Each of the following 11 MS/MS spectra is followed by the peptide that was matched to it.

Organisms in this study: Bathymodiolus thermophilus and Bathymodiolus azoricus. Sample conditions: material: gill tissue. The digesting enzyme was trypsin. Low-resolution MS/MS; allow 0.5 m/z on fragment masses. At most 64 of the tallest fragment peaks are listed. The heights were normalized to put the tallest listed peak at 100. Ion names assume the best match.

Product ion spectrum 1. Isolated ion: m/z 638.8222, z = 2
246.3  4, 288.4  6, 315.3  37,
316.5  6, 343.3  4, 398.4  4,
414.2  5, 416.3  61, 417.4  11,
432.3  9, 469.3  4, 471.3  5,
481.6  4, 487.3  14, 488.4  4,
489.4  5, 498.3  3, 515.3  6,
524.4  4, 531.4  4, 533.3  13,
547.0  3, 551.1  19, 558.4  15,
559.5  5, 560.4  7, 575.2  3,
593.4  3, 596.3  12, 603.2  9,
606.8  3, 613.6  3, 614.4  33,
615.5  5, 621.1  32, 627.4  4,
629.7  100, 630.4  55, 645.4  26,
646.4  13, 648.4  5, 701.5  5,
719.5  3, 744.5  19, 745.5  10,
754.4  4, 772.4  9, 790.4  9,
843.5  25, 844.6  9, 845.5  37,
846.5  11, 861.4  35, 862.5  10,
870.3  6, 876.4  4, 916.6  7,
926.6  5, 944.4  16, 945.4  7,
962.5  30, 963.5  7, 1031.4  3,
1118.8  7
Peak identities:
y3+ 315.3
y4+ 416.3
y5+ 487.3
y6+ 558.4
y7+ 645.4
y8+ 744.5
y9+ 845.5
y10+ 916.6
b3+ 246.3
b5+ 432.3
b6+ 533.3
b8+ 719.5
b9+ 790.4
b10+ 861.4
b11+ 962.5
y5-H2O+ 469.3
y7-H2O+ 627.4
y12-H2O++ 551.1
b4-H2O+ 343.3
b5-H2O+ 414.2
b6-H2O+ 515.3
b7-H2O+ 614.4
b8-H2O+ 701.5
b9-H2O+ 772.4
b10-H2O+ 843.5
b11-H2O+ 944.4
p-H2O++ 629.7
y4+ M+1 417.4
y5+ M+1 488.4
y6+ M+1 559.5
b7-H2O+ M+1 615.5
y7+ M+1 646.4
y8+ M+1 745.5
b10-H2O+ M+1 844.6
y9+ M+1 846.5
b10+ M+1 862.5
b11-H2O+ M+1 945.4
b11+ M+1 963.5
Ranked matches: {"SASDATVSAATPAK": 0.99}
Error: -0.6 ppm

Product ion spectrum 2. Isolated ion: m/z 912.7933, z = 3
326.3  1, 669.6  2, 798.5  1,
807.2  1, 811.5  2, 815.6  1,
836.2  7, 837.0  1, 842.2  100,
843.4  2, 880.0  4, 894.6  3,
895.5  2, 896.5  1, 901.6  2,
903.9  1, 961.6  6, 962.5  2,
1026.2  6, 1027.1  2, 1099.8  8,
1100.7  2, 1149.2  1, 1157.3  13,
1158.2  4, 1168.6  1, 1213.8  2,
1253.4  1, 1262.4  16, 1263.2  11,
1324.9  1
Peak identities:
y20++ 1026.2
y21++ 1099.8
y22++ 1157.3
y24++ 1262.4
y24+++ 842.2
y25+++ 880.0
y8-NH3+ 894.6
Ranked matches: {"VNPIDFENGEGNLGIANALNTHLADK": 0.90}
Error: +2.4 ppm

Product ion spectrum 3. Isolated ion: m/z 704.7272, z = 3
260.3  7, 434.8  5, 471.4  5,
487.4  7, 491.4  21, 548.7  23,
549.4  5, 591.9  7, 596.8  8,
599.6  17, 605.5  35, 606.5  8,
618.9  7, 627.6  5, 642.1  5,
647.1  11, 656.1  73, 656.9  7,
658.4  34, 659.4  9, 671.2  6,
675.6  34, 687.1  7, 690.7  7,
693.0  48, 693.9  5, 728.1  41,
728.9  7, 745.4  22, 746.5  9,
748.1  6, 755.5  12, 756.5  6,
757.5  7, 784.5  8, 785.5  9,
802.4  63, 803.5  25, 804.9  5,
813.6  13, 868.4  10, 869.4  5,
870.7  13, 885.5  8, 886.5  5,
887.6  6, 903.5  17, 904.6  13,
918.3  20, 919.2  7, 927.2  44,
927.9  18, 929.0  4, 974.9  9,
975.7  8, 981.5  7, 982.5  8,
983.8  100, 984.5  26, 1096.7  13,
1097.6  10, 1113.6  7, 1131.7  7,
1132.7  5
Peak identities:
y2+ 260.3
y4+ 487.4
y6+ 658.4
y7+ 745.4
y8+ 802.4
y9+ 903.5
y11+ 1131.7
b6+ 755.5
b7+ 868.4
b7++ 434.8
b8+ 981.5
b8++ 491.4
b9+ 1096.7
b9++ 548.7
b10++ 605.5
b11++ 656.1
b13++ 728.1
b15++ 813.6
b16++ 870.7
b17++ 927.2
b18++ 983.8
y8-H2O+ 784.5
y8-NH3+ 785.5
y9-H2O+ 885.5
y11-H2O+ 1113.6
b11-H2O++ 647.1
b12-H2O++ 675.6
y6+ M+1 659.4
y7+ M+1 746.5
y8+ M+1 803.5
b7+ M+1 869.4
b9+ M+1 1097.6
y11+ M+1 1132.7
Ranked matches: {"RIQDIEIIDLTGSGNNILK": 0.99}
Error: +0.5 ppm

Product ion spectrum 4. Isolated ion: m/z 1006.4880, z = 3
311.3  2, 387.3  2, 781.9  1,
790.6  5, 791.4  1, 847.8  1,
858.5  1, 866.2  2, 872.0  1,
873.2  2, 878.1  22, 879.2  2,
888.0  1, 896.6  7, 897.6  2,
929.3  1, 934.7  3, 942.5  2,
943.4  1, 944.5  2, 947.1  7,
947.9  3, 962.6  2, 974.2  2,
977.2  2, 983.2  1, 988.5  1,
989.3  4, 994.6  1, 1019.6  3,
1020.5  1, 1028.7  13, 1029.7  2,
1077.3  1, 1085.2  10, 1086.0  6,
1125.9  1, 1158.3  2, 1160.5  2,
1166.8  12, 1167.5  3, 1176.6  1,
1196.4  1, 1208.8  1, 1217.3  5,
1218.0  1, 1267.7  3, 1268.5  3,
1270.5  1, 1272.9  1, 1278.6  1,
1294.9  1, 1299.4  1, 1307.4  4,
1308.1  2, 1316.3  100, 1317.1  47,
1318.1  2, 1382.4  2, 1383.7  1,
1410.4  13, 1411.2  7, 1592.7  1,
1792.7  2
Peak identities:
y16++ 896.6
y17++ 947.1
y19++ 1085.2
y20++ 1166.8
y21++ 1217.3
y22++ 1267.7
y23++ 1316.3
y23+++ 878.1
y25++ 1410.4
b4+ 387.3
y18-H2O++ 1019.6
b23-H2O++ 1268.5
y18++ or b19-H2O++ 1028.7
Ranked matches: {"VVGMPTTYIYTPDGTLINHYMGEVSMK": 0.99}
Error: +1.2 ppm

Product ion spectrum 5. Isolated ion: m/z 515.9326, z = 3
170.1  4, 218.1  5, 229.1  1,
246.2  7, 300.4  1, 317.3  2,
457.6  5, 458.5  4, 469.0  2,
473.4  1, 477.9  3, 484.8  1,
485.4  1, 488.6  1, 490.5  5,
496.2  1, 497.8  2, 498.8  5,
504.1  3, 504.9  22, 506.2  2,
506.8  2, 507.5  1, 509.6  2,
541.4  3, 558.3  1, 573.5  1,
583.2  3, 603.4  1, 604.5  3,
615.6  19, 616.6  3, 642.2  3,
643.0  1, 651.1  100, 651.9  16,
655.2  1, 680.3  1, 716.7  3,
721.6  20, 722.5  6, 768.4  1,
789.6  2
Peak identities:
y10++ 615.6
y11++ 651.1
y12++ 716.7
b2+ 246.2
b3+ 317.3
a2+ 218.1
Ranked matches: {"NMANSLFLHETIR": 0.99}
Error: -0.6 ppm

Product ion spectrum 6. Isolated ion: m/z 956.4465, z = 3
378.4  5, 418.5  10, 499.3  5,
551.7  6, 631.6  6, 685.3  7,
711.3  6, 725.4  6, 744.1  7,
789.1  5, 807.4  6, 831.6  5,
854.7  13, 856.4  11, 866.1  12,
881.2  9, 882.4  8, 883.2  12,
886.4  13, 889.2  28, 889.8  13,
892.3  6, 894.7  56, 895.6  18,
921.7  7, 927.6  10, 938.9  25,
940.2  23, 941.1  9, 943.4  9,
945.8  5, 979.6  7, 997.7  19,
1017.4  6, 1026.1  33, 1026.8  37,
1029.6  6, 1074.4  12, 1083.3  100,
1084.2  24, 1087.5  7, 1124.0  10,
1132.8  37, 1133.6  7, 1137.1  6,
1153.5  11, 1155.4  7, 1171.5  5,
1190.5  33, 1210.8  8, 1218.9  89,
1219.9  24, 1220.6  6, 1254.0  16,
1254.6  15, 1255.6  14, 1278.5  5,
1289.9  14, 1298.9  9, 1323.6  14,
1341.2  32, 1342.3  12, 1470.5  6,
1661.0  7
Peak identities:
y7+ 725.4
y11+ 1153.5
y16++ 854.7
y18++ 940.2
y19++ 997.7
y20++ 1026.1
y21++ 1083.3
y22++ 1132.8
y23++ 1190.5
y24++ 1218.9
y25++ 1254.0
y27++ 1341.2
y27+++ 894.7
y28+++ 927.6
b19++ 886.4
b8-H2O+ 685.3
b10-H2O+ 856.4
b27-H2O++ 1323.6
y21-H2O++ or y21-NH3++ 1074.4
y22-NH3++ or y22-H2O++ 1124.0
Ranked matches: {"SVSSAGDVNGDGLDDLIVGAYHAESYAGK": 0.90}
Error: -2.8 ppm

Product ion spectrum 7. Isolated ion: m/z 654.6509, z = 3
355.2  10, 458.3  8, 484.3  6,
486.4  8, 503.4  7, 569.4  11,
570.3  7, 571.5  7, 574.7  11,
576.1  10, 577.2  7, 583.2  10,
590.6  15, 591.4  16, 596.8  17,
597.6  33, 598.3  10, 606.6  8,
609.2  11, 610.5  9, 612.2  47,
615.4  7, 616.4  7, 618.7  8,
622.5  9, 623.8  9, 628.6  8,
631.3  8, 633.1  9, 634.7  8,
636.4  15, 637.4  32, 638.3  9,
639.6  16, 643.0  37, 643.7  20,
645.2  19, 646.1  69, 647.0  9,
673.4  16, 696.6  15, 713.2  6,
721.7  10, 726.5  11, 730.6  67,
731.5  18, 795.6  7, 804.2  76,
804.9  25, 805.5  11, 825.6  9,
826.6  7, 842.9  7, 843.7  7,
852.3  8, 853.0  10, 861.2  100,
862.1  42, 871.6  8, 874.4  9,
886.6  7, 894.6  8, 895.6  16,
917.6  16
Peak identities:
y3+ 355.2
y4+ 484.3
y5+ 597.6
y6+ 726.5
y7+ 825.6
y10++ 609.2
y11++ 673.4
y12++ 730.6
y14++ 861.2
y15++ 917.6
y15+++ 612.2
b10++ 569.4
b11++ 618.7
y13++ or b14++ 804.2
Ranked matches: {"AGINFNENYNVEIEHAK": 0.99}
Error: +1.5 ppm

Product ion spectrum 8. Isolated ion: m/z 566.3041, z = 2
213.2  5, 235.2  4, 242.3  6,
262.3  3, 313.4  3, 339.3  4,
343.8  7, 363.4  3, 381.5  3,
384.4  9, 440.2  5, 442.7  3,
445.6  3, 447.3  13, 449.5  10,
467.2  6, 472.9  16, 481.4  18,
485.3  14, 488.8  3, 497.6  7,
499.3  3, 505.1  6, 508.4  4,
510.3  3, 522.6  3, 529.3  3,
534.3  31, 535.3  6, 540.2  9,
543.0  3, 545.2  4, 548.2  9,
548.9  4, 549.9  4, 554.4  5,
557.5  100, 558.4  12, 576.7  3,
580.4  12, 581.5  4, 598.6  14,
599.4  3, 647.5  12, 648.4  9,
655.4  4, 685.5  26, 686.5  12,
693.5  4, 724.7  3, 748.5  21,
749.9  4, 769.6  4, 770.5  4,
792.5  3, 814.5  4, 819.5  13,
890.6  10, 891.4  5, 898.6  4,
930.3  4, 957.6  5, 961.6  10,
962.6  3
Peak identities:
y3+ 363.4
y5+ 534.3
y6+ 647.5
y7+ 748.5
y8+ 819.5
y9+ 890.6
y10+ 961.6
y10++ 481.4
b3+ 242.3
b4+ 313.4
b5+ 384.4
b6+ 485.3
b7+ 598.6
b8+ 655.4
b9+ 769.6
b7-H2O+ 580.4
p-H2O++ 557.5
y5+ M+1 535.3
b7-H2O+ M+1 581.5
b7+ M+1 599.4
y9+ M+1 891.4
y10+ M+1 962.6
Ranked matches: {"AVAAATLGNSEK": 0.99}
Error: +0.4 ppm

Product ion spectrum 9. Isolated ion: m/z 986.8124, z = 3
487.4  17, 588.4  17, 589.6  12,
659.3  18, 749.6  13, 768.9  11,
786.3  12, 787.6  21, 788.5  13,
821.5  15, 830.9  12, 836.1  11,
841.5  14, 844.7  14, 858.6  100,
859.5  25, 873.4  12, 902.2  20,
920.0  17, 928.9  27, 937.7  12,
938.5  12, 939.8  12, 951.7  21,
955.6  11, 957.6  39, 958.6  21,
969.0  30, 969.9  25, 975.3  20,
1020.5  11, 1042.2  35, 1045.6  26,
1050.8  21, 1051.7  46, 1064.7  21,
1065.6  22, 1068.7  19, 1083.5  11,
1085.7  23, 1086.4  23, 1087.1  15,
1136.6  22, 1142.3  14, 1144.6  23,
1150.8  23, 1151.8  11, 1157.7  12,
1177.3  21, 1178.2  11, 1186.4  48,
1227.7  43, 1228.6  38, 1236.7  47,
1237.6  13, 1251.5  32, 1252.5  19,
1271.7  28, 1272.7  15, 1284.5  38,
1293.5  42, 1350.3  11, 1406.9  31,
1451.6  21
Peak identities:
y4+ 487.4
y5+ 588.4
y7+ 787.6
y8+ 858.6
y9+ 957.6
y10+ 1085.7
y12+ 1271.7
y17++ 938.5
b10+ 1083.5
b15++ 844.7
b16++ 902.2
b17++ 937.7
b20++ 1086.4
b21++ 1150.8
b22++ 1186.4
b23++ 1236.7
b24++ 1293.5
b25++ 1350.3
b26++ 1406.9
y8-NH3+ 841.5
b19-H2O++ 1042.2
b23-H2O++ 1227.7
y7+ M+1 788.5
y8+ M+1 859.5
y9+ M+1 958.6
y12+ M+1 1272.7
Ranked matches: {"SGNM(+15.99)SNM(+15.99)SELKEFTVDAQVAQATINLK": 0.99}
Error: +1.5 ppm

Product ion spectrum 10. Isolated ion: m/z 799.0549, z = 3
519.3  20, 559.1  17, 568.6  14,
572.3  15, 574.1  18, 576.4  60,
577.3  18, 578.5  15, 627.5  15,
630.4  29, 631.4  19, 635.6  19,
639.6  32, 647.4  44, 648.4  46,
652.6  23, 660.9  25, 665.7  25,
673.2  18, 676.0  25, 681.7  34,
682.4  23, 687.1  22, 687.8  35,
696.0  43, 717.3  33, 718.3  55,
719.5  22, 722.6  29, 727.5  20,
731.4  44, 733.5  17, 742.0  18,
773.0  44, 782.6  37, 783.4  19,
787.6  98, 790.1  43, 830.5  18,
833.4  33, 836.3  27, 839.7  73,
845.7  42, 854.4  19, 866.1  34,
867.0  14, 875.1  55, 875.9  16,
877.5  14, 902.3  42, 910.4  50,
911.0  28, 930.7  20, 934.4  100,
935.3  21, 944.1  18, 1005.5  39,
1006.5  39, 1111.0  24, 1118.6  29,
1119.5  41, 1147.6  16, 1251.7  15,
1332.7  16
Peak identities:
y4+ 519.3
y5+ 576.4
y6+ 647.4
y7+ 718.3
y8+ 833.4
y9+ 934.4
y10+ 1005.5
y11+ 1118.6
y13+ 1332.7
y18+++ 635.6
b8+ 836.3
b12++ 639.6
b13++ 696.0
b14++ 731.4
b16++ 839.7
b17++ 875.1
b18++ 910.4
b22++ 1111.0
b14-H2O++ 722.6
b16-H2O++ 830.5
b17-H2O++ 866.1
b12-H2O++ or y6-NH3+ 630.4
y5+ M+1 577.3
y7+ M+1 719.5
y9+ M+1 935.3
Ranked matches: {"(-17.03)-QATAHNDDKVTIIATDAAGNETR": 0.99}
Error: +0.7 ppm

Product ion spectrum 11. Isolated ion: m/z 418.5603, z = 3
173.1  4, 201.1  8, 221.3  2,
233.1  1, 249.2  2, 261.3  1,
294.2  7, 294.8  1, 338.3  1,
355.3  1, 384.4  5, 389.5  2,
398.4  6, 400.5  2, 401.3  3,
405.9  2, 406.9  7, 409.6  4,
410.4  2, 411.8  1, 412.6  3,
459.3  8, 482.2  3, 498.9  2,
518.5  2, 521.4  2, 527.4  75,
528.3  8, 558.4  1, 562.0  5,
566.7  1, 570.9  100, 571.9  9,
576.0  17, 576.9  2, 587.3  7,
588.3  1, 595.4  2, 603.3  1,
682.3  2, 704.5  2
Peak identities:
y4+ 459.3
y8++ 498.9
y9++ 527.4
y10++ 570.9
b2+ 201.1
b7++ 398.4
a2+ 173.1
p-H2O+++ 412.6
Ranked matches: {"ISGWTHIPTNK": 0.99}
Error: +2.1 ppm